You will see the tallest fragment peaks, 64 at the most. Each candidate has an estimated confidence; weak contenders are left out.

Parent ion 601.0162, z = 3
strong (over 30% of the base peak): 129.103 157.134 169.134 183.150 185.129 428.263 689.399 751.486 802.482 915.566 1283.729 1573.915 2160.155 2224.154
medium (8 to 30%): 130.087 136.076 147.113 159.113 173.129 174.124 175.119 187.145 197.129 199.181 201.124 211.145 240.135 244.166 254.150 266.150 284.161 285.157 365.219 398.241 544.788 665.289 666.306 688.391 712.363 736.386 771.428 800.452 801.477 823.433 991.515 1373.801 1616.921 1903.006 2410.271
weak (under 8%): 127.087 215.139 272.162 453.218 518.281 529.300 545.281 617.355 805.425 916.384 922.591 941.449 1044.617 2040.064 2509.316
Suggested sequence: AISLVEEHK(carb)PLLPGVR
ID confidence: 40%
Runners-up: another sequence or form [60%]
Annotation:
ion	m/z
y1	175.119
y4	428.263
y7	751.486
y8	922.591
y14	1616.921
b2	185.129
b3	272.162
b12	1373.801
y14-NH3++	800.452
b3-H2O	254.150
a2	157.134
a3	244.166

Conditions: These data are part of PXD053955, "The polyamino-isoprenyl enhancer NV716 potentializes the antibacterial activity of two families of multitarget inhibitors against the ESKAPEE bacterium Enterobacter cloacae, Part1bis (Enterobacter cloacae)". Sample source (organism): Enterobacter cloacae. The sample: strain: ATCC 23355; material: cell lysate; extract: streptavidin enrichment of click-labelled proteins. Protease: trypsin. Source instrument: Q Exactive Plus. Fragments with a clear isotope pattern were recalculated as singly charged ions.